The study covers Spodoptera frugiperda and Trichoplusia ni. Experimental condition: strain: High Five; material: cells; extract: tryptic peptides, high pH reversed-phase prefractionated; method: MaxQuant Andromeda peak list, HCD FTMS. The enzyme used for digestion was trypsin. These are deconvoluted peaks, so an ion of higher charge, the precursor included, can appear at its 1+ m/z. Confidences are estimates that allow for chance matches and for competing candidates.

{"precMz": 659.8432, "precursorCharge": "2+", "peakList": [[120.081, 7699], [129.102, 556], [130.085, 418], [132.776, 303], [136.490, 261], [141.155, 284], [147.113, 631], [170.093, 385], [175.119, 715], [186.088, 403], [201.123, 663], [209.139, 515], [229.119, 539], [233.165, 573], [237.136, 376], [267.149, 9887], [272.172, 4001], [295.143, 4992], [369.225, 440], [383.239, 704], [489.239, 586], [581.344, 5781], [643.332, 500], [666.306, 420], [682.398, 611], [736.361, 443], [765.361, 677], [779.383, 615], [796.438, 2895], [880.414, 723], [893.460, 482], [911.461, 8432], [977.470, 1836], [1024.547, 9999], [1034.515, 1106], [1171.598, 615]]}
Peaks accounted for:
147.113,y1+ +K
383.239,y3+ +HV
581.344,y5+ +PT
682.398,y6+ +T
796.438,y7+ +N
911.461,y8+ +D
1024.547,y9+ +I
1171.598,y10+ +F
295.143,b2+ +FF
129.102,y1-H2O+
130.085,y1-NH3+
893.460,y8-H2O+
267.149,a2+
201.123,internal-ID-CO
209.139,internal-HV-CO
229.119,internal-ID
237.136,internal-HV
120.081,F immonium
Candidates: {"FFIDNTPTHVK": "almost certain"}
Modifications: none
Formula: C62H91N15O17
Mass error: +0.1 ppm
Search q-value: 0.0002